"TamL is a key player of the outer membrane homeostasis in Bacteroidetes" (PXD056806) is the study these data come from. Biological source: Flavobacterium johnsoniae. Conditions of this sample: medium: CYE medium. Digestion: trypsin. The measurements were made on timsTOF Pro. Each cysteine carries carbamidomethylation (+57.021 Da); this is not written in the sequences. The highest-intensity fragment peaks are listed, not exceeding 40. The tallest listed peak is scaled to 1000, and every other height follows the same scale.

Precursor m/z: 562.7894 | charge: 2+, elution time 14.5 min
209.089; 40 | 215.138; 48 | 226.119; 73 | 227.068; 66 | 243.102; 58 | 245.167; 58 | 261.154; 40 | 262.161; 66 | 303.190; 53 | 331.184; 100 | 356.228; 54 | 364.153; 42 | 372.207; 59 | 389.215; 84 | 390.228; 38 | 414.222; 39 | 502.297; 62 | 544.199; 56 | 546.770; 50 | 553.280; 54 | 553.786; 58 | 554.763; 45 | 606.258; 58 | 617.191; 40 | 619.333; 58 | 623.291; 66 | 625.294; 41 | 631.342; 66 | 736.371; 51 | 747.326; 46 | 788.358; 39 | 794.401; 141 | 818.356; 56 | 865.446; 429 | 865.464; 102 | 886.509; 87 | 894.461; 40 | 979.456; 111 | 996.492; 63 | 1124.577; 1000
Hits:
- KMAYEIQNK, 99%
Molecular formula: C49H81N13O15S | Error: -4.7 ppm | Cleavages seen: 7 of 8 | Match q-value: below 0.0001 | From protein: Small ribosomal subunit protein bS6 (rpsF, A5FE77) | Position in protein: 47-55 | Order not shown by the fragments: N8-K9
Fragment matches: precursor+ 1124.577, y7+ 865.446, y6+ 794.401, y8-NH3+ 979.456, b3+ 331.184, y3+ 389.215, b5+ 623.291, y5+ 631.342, y8+ 996.492, y4+ 502.297, precursor-H2O++ 553.786, b5-NH3+ 606.258, a3+ 303.190, b6+ 736.371, int AYE 364.153, y2+ 261.154